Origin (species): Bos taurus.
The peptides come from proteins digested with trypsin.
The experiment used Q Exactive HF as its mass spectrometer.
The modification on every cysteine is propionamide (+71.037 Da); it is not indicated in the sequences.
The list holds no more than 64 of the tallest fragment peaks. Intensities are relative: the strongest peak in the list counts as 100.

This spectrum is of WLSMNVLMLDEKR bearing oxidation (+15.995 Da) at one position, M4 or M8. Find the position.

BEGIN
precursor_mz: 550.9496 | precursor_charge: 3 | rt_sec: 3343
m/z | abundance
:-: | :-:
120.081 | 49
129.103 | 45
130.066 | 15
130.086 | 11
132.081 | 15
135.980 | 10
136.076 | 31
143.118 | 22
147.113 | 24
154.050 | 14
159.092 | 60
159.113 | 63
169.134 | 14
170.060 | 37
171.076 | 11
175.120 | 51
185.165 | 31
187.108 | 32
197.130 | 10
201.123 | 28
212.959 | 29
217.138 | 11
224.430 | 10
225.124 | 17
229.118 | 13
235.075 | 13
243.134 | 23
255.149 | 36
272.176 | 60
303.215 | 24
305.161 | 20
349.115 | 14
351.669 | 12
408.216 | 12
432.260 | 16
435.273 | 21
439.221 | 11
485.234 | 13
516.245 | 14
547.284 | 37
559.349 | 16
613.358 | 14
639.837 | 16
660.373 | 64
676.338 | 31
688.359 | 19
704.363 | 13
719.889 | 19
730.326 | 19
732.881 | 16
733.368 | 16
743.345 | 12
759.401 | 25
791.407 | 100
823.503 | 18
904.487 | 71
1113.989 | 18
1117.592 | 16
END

Modification site M4, peptide WLSM[Oxidation]NVLMLDEKR. A modification at M4 accounts for y_6 at 791.407, y_7 at 904.487 and y_9 at 1117.592, whereas one at M8 does not.

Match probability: 99%
Identified fragments: {"y_1": 175.120, "y_2": 303.215, "y_3": 432.260, "y_4": 547.284, "y_5": 660.373, "y_6": 791.407, "y_7": 904.487, "y_9": 1117.592, "y_11++": 676.338, "y_12++": 732.881, "b_6-NH3": 730.326, "a_2": 272.176, "immonium W": 159.092}